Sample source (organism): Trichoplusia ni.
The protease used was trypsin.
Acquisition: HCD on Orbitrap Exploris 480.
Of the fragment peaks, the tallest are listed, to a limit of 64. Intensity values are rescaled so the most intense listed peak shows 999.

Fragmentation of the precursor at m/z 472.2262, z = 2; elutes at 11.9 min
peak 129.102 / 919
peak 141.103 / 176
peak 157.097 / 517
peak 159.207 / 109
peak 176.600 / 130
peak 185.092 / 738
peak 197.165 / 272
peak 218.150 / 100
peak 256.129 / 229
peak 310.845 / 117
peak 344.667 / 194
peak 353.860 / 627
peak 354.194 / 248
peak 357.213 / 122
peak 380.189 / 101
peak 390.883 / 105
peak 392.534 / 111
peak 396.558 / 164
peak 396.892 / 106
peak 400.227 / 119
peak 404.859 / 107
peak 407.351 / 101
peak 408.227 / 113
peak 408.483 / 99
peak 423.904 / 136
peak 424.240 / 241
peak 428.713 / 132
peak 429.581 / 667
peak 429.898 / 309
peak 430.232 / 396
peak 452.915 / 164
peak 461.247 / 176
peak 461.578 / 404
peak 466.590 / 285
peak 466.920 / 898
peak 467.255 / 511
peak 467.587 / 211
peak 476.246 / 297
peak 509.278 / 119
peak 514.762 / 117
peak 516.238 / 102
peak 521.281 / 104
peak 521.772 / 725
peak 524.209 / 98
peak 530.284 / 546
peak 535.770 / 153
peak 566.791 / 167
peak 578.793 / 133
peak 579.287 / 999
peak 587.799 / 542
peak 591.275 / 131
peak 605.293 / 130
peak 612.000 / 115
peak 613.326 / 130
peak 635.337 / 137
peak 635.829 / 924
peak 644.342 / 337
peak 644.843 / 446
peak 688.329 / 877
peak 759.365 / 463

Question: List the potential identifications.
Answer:
1) SPAPDGNSAK 0.99

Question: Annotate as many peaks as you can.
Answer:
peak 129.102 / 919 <y1-H2O>
peak 141.103 / 176 <?>
peak 157.097 / 517 <a2>
peak 159.207 / 109 <?>
peak 176.600 / 130 <?>
peak 185.092 / 738 <b2>
peak 197.165 / 272 <?>
peak 218.150 / 100 <y2>
peak 256.129 / 229 <b3>
peak 310.845 / 117 <?>
peak 344.667 / 194 <y7^2>
peak 353.860 / 627 <?>
peak 354.194 / 248 <?>
peak 357.213 / 122 <?>
peak 380.189 / 101 <y8^2>
peak 390.883 / 105 <?>
peak 392.534 / 111 <?>
peak 396.558 / 164 <?>
peak 396.892 / 106 <?>
peak 400.227 / 119 <?>
peak 404.859 / 107 <?>
peak 407.351 / 101 <?>
peak 408.227 / 113 <?>
peak 408.483 / 99 <?>
peak 423.904 / 136 <?>
peak 424.240 / 241 <?>
peak 428.713 / 132 <y9^2>
peak 429.581 / 667 <?>
peak 429.898 / 309 <?>
peak 430.232 / 396 <?>
peak 452.915 / 164 <?>
peak 461.247 / 176 <?>
peak 461.578 / 404 <?>
peak 466.590 / 285 <?>
peak 466.920 / 898 <?>
peak 467.255 / 511 <?>
peak 467.587 / 211 <?>
peak 476.246 / 297 <y5>
peak 509.278 / 119 <?>
peak 514.762 / 117 <?>
peak 516.238 / 102 <?>
peak 521.281 / 104 <?>
peak 521.772 / 725 <?>
peak 524.209 / 98 <?>
peak 530.284 / 546 <?>
peak 535.770 / 153 <?>
peak 566.791 / 167 <?>
peak 578.793 / 133 <?>
peak 579.287 / 999 <?>
peak 587.799 / 542 <?>
peak 591.275 / 131 <y6>
peak 605.293 / 130 <?>
peak 612.000 / 115 <?>
peak 613.326 / 130 <?>
peak 635.337 / 137 <?>
peak 635.829 / 924 <?>
peak 644.342 / 337 <?>
peak 644.843 / 446 <?>
peak 688.329 / 877 <y7>
peak 759.365 / 463 <y8>

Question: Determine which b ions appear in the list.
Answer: b2 and b3.

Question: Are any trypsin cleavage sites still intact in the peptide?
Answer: Missed sites: 0.

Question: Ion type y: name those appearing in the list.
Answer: y2, y5, y6, y7, y8 and y9.

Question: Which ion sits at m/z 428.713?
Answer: The identity of the m/z 428.713 peak is y9^2: the last 9 residues (PAPDGNSAK), charge 2+.